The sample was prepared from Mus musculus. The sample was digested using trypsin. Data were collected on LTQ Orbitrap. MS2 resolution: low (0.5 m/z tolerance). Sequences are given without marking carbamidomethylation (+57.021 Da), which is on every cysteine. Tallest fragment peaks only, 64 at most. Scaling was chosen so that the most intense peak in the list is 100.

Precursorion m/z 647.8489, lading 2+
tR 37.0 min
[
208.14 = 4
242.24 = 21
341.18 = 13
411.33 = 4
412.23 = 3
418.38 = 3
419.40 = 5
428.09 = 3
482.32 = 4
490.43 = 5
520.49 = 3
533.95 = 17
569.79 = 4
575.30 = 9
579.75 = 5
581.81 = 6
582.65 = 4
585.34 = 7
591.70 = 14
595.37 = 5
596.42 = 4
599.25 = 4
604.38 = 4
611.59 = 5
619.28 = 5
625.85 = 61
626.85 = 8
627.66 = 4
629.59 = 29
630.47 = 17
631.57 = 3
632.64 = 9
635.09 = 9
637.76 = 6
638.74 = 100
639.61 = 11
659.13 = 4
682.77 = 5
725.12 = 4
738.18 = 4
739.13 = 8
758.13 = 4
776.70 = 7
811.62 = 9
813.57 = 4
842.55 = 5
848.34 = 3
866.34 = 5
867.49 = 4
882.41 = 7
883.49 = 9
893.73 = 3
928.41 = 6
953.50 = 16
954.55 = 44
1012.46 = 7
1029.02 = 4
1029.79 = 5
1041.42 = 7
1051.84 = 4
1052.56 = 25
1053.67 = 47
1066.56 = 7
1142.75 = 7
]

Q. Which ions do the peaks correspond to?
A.
482.32	y4
954.55	y8
1053.67	y9 +V
591.70	y10²⁺ +Q
242.24	b2 +LQ
341.18	b3 +V
813.57	b7
928.41	b8 +D
1142.75	b10 +IT
411.33	b4-NH3
638.74	parent-H2O²⁺

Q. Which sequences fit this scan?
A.
  LQVSQQEDITK(+6) - 99%

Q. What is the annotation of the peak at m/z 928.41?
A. m/z 928.41 is identified as b8, representing the first 8 residues (LQVSQQED), charge 1+.

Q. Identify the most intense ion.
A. mz=638.74; ion=parent-H2O²⁺; description=the whole peptide after loss of water

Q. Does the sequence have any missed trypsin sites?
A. Missed sites: 0.